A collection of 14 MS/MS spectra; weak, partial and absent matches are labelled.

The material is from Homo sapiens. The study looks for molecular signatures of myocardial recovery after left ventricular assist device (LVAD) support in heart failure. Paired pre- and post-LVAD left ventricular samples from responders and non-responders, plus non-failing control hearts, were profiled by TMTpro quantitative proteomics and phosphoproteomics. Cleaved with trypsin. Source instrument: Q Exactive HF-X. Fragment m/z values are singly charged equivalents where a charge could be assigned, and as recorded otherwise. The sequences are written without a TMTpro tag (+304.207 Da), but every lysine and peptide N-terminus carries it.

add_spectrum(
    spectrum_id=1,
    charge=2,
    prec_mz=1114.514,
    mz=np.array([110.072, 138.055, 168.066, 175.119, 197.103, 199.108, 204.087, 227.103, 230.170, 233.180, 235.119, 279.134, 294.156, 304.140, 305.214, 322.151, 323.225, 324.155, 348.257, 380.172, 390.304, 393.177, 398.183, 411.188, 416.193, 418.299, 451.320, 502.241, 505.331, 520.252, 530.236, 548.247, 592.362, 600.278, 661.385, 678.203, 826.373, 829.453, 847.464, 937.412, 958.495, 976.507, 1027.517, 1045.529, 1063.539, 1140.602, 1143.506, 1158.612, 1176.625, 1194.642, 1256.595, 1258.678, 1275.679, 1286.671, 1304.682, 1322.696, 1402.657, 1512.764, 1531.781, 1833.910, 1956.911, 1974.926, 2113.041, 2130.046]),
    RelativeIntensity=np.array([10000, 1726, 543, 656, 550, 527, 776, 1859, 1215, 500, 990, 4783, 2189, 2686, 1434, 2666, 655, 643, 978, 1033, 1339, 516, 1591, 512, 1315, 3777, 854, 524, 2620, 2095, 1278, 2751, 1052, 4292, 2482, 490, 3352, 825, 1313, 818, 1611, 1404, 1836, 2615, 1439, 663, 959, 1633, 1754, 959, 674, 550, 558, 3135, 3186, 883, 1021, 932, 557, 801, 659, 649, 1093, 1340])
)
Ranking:
1) LSSS[Phospho]WESLQPEPSHPY | 95%
Modified residues: phosphorylation on S4; Species: Homo sapiens
Fragment matches: immonium H (110.072), int. PE-CO (199.108), int. PE (227.103), int. HP (235.119), y2 (279.134), int. PSH-H2O (304.140), cleaved tag (305.214), int. PSH (322.151), int. PEP (324.155), a1 (390.304), y3-H2O (398.183), int. PEPS (411.188), y3 (416.193), b1 (418.299), b2 (505.331), int. PEPSH (548.247), b3 (592.362), y5 (600.278), b4-H3PO4 (661.385), y7 (826.373), b5-H3PO4 (847.464), y8-NH3 (937.412), b6-H3PO4 (976.507), b7-H3PO4 (1063.539), b7-H2O (1143.506), b8-H3PO4 (1176.625), b8-H2O (1256.595), b9-H3PO4 (1304.682), b9 (1402.657)

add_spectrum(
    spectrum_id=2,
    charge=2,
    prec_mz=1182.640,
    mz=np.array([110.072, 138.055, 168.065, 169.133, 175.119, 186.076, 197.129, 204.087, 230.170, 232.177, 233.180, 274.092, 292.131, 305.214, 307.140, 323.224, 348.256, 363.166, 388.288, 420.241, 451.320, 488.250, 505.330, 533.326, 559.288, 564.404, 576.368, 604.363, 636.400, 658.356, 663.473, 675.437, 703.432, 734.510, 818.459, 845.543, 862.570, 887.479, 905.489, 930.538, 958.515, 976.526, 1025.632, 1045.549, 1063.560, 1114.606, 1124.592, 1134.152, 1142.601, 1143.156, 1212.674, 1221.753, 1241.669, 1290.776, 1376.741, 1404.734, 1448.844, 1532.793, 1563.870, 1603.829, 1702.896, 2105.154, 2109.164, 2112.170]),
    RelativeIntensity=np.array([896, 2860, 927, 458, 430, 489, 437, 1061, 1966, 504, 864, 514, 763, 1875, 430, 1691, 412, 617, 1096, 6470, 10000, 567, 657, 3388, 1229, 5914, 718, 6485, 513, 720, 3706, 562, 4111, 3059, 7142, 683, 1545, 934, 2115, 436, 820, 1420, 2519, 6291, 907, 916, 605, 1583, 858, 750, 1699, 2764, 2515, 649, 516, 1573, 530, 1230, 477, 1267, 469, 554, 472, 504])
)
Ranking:
1) DLAVDSAS[Phospho]PVYQAVIK | 99%
Modified residues: phosphorylation on S8; Species: Homo sapiens
Fragment matches: int. PV-CO (169.133), int. PV (197.129), int. YQ (292.131), cleaved tag (305.214), int. YQA (363.166), b1 (420.241), y1 (451.320), int. PVYQ (488.250), a2 (505.330), b2 (533.326), int. PVYQA (559.288), y2 (564.404), a3 (576.368), b3 (604.363), int. PVYQAV (658.356), y3 (663.473), a4 (675.437), b4 (703.432), y4 (734.510), b5 (818.459), y5-NH3 (845.543), y5 (862.570), b6-H2O (887.479), b6 (905.489), b7-H2O (958.515), b7 (976.526), y6 (1025.632), b8-H3PO4 (1045.549), b9-H3PO4 (1142.601), y8 (1221.753), b10-H3PO4 (1241.669), y9-H3PO4 (1290.776), b11-H3PO4 (1404.734), y11-H3PO4 (1448.844), b12-H3PO4 (1532.793), y12-H3PO4 (1563.870), b13-H3PO4 (1603.829), b14-H3PO4 (1702.896)

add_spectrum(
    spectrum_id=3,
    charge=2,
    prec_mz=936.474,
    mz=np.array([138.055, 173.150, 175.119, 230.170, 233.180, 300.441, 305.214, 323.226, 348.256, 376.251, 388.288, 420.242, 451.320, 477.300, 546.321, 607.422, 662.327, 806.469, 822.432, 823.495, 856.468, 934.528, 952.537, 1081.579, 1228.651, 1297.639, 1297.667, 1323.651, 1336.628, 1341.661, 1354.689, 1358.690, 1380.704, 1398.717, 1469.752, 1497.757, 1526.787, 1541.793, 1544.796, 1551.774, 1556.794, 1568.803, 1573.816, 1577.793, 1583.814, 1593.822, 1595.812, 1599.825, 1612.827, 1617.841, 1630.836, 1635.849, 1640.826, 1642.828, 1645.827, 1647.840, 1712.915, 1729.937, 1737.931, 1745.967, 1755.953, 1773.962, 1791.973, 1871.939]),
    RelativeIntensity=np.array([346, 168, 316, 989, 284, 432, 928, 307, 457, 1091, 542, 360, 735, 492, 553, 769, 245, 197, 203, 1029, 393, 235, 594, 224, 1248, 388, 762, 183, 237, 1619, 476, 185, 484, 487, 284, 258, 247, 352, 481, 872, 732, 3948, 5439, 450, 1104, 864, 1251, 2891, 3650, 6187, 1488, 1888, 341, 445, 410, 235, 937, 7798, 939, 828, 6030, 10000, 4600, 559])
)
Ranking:
1) ATS[Phospho]FEESERK | 90%
Modified residues: phosphorylation on S3; Species: Homo sapiens
Fragment matches: cleaved tag (305.214), a1 (348.256), b1 (376.251), y1 (451.320), b2 (477.300), b3-H3PO4 (546.321), y2 (607.422), b9-H3PO4^2 (662.327), y4-NH3 (806.469), b5-H3PO4 (822.432), y4 (823.495), y5-H2O (934.528), y5 (952.537), y6 (1081.579), y7 (1228.651), y8-H3PO4 (1297.667), b9-H3PO4 (1323.651), y9-H3PO4 (1398.717), precursor (1871.939)

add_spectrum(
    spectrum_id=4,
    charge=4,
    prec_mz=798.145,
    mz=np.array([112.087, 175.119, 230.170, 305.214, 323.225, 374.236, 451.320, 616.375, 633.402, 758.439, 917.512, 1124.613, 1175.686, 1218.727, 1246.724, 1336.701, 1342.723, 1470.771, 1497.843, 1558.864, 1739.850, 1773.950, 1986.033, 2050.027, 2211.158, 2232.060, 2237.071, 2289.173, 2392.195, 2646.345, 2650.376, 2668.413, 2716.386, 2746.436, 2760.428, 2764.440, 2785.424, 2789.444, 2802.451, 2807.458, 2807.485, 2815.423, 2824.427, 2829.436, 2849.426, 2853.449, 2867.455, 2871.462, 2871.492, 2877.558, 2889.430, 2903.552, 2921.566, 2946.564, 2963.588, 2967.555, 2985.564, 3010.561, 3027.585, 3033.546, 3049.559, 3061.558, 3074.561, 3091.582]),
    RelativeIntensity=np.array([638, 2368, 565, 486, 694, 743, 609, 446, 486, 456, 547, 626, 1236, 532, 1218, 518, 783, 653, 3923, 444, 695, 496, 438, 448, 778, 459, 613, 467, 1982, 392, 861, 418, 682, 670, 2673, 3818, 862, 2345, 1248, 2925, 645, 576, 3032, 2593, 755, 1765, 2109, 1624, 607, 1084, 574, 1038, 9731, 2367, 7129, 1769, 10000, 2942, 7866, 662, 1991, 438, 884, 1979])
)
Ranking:
1) TARPFGIQAPGGTSQM[Oxidation]ERS[Phospho]PM[Oxidation]LERR | 80%
2) TARPFGIQAPGGTS[Phospho]QM[Oxidation]ERSPM[Oxidation]LERR | 5%
Same sequence; the site is what is uncertain.
Species: Homo sapiens
Fragment matches (first sequence): immonium R-NH3 (112.087), y1 (175.119), cleaved tag (305.214), b3-NH3 (616.375), b3 (633.402), b6-NH3 (917.512), b8 (1175.686), a9 (1218.727), b9 (1246.724), b13 (1558.864), b15 (1773.950), b17-CH4SO (1986.033), b17 (2050.027)

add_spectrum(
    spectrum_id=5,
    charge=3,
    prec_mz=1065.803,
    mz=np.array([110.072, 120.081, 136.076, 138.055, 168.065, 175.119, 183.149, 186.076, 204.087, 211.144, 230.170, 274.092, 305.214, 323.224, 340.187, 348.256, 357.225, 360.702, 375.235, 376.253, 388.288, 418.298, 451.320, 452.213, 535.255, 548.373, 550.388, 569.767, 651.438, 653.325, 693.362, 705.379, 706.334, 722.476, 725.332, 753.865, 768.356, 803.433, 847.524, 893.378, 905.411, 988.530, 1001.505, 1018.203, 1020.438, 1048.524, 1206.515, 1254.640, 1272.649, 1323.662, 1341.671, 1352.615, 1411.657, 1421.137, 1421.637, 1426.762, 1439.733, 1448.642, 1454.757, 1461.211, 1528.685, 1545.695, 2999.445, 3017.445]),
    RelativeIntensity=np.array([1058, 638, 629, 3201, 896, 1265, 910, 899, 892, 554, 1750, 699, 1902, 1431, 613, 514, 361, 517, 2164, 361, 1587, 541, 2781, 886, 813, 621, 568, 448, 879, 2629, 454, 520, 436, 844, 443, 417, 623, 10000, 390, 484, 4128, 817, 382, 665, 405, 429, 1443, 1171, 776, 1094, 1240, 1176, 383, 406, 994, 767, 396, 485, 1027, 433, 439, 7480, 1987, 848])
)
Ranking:
1) SGRDT[Phospho]PAS[Phospho]VDSIPLEWDHDYDLSR | 75%
2) SGRDT[Phospho]PASVDS[Phospho]IPLEWDHDYDLSR | 20%
Same sequence; the site is what is uncertain.
Species: Homo sapiens
Fragment matches (first sequence): immonium H (110.072), immonium Y (136.076), y1 (175.119), int. IP-CO (183.149), int. IP (211.144), cleaved tag (305.214), int. PLE (340.187), y3-H2O (357.225), b4^2 (360.702), y3 (375.235), b7^2 (535.255), b8-H3PO4^2 (569.767), y5 (653.325), y6 (768.356), b5-H3PO4 (803.433), y7 (905.411), y8 (1020.438), y9 (1206.515), b10-H3PO4 (1352.615), y11 (1448.642), y12 (1545.695)

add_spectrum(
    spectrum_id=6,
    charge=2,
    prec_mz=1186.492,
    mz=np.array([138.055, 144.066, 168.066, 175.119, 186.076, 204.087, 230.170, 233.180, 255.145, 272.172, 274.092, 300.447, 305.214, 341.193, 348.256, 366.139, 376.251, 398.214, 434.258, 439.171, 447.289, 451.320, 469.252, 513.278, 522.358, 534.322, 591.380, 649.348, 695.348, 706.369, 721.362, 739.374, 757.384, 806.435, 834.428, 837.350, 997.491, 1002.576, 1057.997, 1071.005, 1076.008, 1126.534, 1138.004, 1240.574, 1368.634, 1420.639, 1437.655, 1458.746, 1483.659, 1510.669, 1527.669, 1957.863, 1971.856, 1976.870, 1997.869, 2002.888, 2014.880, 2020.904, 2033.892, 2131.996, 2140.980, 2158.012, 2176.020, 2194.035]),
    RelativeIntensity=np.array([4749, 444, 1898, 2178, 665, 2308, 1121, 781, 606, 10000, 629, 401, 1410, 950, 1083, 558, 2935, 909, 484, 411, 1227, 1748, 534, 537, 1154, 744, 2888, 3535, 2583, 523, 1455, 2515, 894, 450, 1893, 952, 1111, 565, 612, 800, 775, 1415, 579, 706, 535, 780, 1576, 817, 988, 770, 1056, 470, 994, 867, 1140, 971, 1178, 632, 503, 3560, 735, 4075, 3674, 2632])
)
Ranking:
1) AASDGQYENQS[Phospho]PEATS[Phospho]PR | 99%
Modified residues: phosphorylation on S11 and phosphorylation on S16; Species: Homo sapiens
Fragment matches: y1 (175.119), y2-NH3 (255.145), y2 (272.172), cleaved tag (305.214), y3-H3PO4 (341.193), a1 (348.256), b1 (376.251), y3 (439.171), b2 (447.289), y5-H3PO4 (513.278), b3 (534.322), b4 (649.348), b5 (706.369), y7-H3PO4 (739.374), a6 (806.435), b6 (834.428), y7 (837.350), b7 (997.491), b8 (1126.534), b9 (1240.574), b10 (1368.634), b11-H3PO4 (1437.655)

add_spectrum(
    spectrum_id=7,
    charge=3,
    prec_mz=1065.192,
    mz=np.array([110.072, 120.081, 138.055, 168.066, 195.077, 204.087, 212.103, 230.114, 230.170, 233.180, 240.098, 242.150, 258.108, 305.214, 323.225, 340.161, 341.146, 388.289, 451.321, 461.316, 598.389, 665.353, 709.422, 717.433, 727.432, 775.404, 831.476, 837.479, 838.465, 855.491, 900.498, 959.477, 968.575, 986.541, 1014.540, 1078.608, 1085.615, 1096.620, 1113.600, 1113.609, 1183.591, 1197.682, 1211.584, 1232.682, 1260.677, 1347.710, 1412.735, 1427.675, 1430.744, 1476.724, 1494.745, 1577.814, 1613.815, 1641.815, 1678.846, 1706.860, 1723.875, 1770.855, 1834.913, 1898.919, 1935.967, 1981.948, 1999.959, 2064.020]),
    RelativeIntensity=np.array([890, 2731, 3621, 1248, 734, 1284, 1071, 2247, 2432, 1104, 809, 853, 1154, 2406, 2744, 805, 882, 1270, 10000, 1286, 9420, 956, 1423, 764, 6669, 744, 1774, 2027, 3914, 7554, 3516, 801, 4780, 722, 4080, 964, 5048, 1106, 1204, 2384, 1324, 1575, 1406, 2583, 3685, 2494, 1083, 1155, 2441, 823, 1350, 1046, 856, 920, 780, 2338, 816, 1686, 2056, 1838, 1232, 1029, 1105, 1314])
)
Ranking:
1) RAGGANS[Phospho]NVFSM[Oxidation]FEQTQIQEFK | 99%
Modified residues: phosphorylation on S7 and oxidation on M12; Species: Homo sapiens
Fragment matches: immonium F (120.081), int. QT-H2O (212.103), int. QT (230.114), int. EQ-H2O (240.098), int. QI (242.150), int. EQ (258.108), cleaved tag (305.214), y1 (451.321), b1 (461.316), y2 (598.389), y3-H2O (709.422), b5 (717.433), y3 (727.432), b6 (831.476), y4-H2O (837.479), y4-NH3 (838.465), y4 (855.491), b7-H3PO4 (900.498), y5 (968.575), b8-H3PO4 (1014.540), b9-H3PO4 (1113.609), a9 (1183.591), y7 (1197.682), b9 (1211.584), b10-H3PO4 (1260.677), b11-H3PO4 (1347.710), b11-H2O (1427.675), b12-H3PO4 (1494.745), b13-H3PO4 (1641.815), b14-H3PO4 (1770.855), b15-H3PO4 (1898.919), b16-H3PO4 (1999.959)

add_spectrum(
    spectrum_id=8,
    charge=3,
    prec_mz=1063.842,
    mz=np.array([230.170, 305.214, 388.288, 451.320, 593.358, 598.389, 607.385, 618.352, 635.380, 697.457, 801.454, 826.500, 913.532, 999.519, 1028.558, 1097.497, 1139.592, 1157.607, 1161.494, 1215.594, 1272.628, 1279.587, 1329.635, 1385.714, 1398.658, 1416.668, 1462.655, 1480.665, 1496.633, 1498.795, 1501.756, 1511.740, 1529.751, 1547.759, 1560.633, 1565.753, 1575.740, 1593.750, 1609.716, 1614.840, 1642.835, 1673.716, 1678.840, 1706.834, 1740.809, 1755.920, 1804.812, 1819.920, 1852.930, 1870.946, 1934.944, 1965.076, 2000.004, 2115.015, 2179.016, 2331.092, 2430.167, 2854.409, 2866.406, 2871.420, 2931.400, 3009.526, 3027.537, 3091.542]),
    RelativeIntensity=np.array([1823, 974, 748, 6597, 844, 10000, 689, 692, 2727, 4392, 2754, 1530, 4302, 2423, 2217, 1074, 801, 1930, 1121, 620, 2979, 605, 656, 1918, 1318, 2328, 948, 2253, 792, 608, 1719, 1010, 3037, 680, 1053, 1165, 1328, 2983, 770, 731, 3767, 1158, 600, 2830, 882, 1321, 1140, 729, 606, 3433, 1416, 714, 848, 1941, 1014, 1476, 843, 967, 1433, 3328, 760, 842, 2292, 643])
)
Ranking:
1) SSRPS[Phospho]M[Oxidation]DSEGGSLLLDEDSEVFK | 90%
2) SSRPSM[Oxidation]DS[Phospho]EGGSLLLDEDSEVFK | 5%
Same sequence; the site is what is uncertain.
Modified residues: phosphorylation on S5 and oxidation on M6; Species: Homo sapiens
Fragment matches (first sequence): cleaved tag (305.214), y1 (451.320), y2 (598.389), a3 (607.385), b3-NH3 (618.352), b3 (635.380), y3 (697.457), b5-H3PO4 (801.454), y4 (826.500), y5 (913.532), y6 (1028.558), b7-CH4SO (1097.497), y7-H2O (1139.592), y7 (1157.607), b7 (1161.494), y8 (1272.628), b9-H3PO4 (1279.587), y9 (1385.714), b12-H3PO4 (1480.665), y10 (1498.795), b12-H2O (1560.633), b13-H3PO4 (1593.750), b13-H2O (1673.716), b14-H3PO4 (1706.834), b14-CH4SO (1740.809), y13 (1755.920), b14 (1804.812), b15-H3PO4 (1819.920), b16-H3PO4 (1934.944), b18-H3PO4 (2179.016)

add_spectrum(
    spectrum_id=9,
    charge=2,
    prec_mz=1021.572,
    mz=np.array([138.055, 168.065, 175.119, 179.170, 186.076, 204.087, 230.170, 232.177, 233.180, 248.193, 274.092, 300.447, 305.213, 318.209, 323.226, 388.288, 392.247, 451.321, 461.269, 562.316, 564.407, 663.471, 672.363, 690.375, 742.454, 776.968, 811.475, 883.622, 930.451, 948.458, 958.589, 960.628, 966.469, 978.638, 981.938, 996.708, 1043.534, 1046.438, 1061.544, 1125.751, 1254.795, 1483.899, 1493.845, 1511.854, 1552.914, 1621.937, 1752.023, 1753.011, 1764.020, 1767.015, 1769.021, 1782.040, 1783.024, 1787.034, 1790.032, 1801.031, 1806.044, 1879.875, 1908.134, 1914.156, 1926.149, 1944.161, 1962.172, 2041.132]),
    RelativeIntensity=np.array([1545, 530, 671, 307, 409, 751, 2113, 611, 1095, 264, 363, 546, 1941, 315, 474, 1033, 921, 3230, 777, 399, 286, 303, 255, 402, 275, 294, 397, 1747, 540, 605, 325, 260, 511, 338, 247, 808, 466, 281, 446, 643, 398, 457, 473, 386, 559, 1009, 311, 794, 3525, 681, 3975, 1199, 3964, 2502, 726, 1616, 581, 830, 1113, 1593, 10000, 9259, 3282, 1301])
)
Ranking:
1) SS[Phospho]TQEEIKK | 98%
Modified residues: phosphorylation on S2; Species: Homo sapiens
Fragment matches: cleaved tag (305.213), b1 (392.247), y1 (451.321), b2-H3PO4 (461.269), b3-H3PO4 (562.316), b4-H3PO4 (690.375), y7^2 (742.454), y8-H3PO4^2 (776.968), y2 (883.622), b6-H3PO4 (948.458), y3 (996.708), b6 (1046.438), b7-H3PO4 (1061.544), y4 (1125.751), y5 (1254.795), y7 (1483.899), b8-H3PO4 (1493.845), y8-H3PO4 (1552.914)

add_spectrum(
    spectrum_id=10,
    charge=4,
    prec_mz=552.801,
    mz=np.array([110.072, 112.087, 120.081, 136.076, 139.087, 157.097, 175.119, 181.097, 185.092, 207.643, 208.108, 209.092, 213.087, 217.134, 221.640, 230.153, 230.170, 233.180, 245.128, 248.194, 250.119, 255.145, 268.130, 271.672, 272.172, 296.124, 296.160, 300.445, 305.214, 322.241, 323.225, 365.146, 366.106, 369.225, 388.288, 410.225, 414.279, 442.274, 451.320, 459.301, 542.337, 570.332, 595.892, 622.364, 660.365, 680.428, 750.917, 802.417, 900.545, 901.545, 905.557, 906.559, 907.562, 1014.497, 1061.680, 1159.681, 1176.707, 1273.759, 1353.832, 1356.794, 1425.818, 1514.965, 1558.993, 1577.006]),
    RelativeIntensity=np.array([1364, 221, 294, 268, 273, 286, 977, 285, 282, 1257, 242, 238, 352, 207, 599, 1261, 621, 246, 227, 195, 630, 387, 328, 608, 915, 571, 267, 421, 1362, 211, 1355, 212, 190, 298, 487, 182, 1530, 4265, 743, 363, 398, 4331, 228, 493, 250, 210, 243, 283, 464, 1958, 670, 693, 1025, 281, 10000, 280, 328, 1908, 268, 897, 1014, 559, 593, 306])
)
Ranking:
1) HQPST[Phospho]PDPFLKPR | 85%
2) HQPS[Phospho]TPDPFLKPR | 10%
Same sequence; the site is what is uncertain.
Modified residues: phosphorylation on T5; Species: Homo sapiens
Fragment matches (first sequence): immonium H (110.072), immonium R-NH3 (112.087), immonium F (120.081), int. PS-CO (157.097), y1 (175.119), int. PS (185.092), int. PD (213.087), int. PF-CO (217.134), b1^2 (221.640), int. PF (245.128), y2-NH3 (255.145), y2 (272.172), cleaved tag (305.214), int. PST[Phospho] (366.106), a1 (414.279), b1 (442.274), a2 (542.337), b2 (570.332), y6 (1061.680), y7-NH3 (1159.681), y7 (1176.707), y8 (1273.759), y9-H3PO4 (1356.794)

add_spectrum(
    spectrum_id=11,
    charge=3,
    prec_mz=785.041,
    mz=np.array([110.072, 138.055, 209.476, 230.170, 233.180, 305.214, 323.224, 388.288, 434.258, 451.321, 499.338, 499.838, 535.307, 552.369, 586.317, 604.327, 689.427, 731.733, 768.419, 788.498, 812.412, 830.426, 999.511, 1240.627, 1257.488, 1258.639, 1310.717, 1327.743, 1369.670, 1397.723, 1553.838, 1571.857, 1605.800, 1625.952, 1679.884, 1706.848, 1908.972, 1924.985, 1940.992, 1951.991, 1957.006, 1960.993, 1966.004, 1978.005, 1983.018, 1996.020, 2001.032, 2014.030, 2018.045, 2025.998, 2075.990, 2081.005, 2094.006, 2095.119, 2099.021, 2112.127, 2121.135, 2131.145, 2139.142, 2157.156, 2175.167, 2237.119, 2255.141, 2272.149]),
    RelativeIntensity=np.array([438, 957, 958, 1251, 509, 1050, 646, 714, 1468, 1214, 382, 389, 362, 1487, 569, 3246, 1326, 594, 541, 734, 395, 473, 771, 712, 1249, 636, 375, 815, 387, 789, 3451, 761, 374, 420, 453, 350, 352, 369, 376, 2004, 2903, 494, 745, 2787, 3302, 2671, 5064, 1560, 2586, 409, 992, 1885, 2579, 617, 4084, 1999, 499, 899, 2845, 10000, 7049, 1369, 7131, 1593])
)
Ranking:
1) ETS[Phospho]PEQRGS[Phospho]EVHTK | 90%
Modified residues: phosphorylation on S3 and phosphorylation on S9; Species: Homo sapiens
Fragment matches: immonium H (110.072), cleaved tag (305.214), b1 (434.258), y1 (451.321), b2 (535.307), y2 (552.369), b3-H3PO4 (604.327), y3 (689.427), y4 (788.498), b5-H3PO4 (830.426), y9-H3PO4 (1327.743), y11-H3PO4 (1553.838)

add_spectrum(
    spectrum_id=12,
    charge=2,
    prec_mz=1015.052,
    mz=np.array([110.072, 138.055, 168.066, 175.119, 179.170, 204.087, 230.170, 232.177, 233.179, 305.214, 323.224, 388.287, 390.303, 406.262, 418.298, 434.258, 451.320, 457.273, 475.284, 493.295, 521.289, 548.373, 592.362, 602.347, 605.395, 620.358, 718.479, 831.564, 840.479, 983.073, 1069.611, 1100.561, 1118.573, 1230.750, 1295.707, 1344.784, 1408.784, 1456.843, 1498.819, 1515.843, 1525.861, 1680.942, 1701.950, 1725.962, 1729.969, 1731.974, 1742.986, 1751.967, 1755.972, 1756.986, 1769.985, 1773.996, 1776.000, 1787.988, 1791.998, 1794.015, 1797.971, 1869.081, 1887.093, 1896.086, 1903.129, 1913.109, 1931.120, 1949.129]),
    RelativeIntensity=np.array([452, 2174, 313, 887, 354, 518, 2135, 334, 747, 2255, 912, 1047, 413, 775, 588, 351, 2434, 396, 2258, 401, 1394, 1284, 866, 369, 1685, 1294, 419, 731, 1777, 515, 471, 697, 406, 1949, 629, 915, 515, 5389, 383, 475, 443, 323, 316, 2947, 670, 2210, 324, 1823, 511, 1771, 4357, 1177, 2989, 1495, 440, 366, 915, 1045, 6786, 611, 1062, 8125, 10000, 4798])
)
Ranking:
1) TS[Phospho]PEGARDLLGPK | 99%
Modified residues: phosphorylation on S2; Species: Homo sapiens
Fragment matches: cleaved tag (305.214), b1 (406.262), y1 (451.320), b2-H3PO4 (475.284), y2 (548.373), y3 (605.395), y4 (718.479), y5 (831.564), b8-H3PO4 (1100.561), y9 (1230.750), y11 (1456.843), y12-H3PO4 (1525.861)

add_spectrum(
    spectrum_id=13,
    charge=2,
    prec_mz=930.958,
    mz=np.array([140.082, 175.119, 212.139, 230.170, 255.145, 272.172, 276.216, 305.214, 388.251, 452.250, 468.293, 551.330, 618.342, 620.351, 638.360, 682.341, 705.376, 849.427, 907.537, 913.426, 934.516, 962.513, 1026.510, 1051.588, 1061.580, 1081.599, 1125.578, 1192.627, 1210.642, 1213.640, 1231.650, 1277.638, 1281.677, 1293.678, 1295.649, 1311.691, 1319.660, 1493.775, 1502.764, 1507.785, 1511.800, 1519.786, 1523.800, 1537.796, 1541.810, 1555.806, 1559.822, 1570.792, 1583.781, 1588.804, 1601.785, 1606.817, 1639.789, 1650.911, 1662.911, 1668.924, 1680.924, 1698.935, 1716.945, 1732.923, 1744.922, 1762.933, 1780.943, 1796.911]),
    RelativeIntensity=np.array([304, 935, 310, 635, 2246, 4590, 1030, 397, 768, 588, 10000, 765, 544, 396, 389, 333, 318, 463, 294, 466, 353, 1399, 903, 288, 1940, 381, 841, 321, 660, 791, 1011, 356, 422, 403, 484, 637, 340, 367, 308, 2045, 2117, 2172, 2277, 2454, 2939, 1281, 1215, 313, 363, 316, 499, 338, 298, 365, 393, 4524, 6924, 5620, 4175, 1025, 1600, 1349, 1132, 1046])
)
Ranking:
1) M[Oxidation]TESSGLVST[Phospho]PVPR | 95%
Modified residues: oxidation on M1 and phosphorylation on T10; Species: Homo sapiens
Fragment matches: y1 (175.119), y2-NH3 (255.145), y2 (272.172), cleaved tag (305.214), b1 (452.250), y4 (468.293), y5-H3PO4 (551.330), b3-CH4SO (618.342), y6-H3PO4 (638.360), b3 (682.341), b4-CH4SO (705.376), b6-CH4SO (849.427), y9-H3PO4 (907.537), b6 (913.426), b7-CH4SO (962.513), b7 (1026.510), b8-CH4SO (1061.580), y11-H3PO4 (1081.599), b8 (1125.578), y12-H3PO4 (1210.642), b10-H3PO4 (1295.649), y13-H3PO4 (1311.691)

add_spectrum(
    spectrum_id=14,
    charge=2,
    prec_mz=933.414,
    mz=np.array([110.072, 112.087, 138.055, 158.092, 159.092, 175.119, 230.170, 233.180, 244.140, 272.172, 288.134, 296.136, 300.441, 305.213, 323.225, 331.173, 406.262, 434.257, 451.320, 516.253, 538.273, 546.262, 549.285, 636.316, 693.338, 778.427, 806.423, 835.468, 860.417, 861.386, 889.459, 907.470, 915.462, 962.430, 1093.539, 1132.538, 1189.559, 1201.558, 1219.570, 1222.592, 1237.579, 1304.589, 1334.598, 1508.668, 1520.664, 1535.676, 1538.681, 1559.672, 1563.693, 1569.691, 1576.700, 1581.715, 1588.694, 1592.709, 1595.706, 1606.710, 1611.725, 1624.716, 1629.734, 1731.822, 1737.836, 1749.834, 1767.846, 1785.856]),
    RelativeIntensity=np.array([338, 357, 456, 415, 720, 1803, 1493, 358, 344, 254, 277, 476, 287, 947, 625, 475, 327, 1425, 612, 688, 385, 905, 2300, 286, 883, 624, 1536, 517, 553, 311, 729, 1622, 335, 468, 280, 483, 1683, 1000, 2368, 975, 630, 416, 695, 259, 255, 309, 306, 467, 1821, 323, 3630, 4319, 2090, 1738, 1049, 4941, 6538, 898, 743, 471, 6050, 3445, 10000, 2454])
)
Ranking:
1) EDSGITWETNSS[Phospho]R | 85%
2) EDSGITWETNS[Phospho]SR | 10%
Same sequence; the site is what is uncertain.
Modified residues: phosphorylation on S12; Species: Homo sapiens
Fragment matches (first sequence): immonium R-NH3 (112.087), y1-NH3 (158.092), immonium W (159.092), y1 (175.119), y2-H3PO4 (244.140), cleaved tag (305.213), y3-H3PO4 (331.173), a1 (406.262), b1 (434.257), y5-H3PO4 (546.262), b2 (549.285), b3 (636.316), b4 (693.338), a5 (778.427), b5 (806.423), y7-H3PO4 (861.386), b6-H2O (889.459), b6 (907.470), y8-H3PO4 (962.430), y10-H3PO4 (1132.538), y11-H3PO4 (1219.570), b8 (1222.592), y12-H3PO4 (1334.598)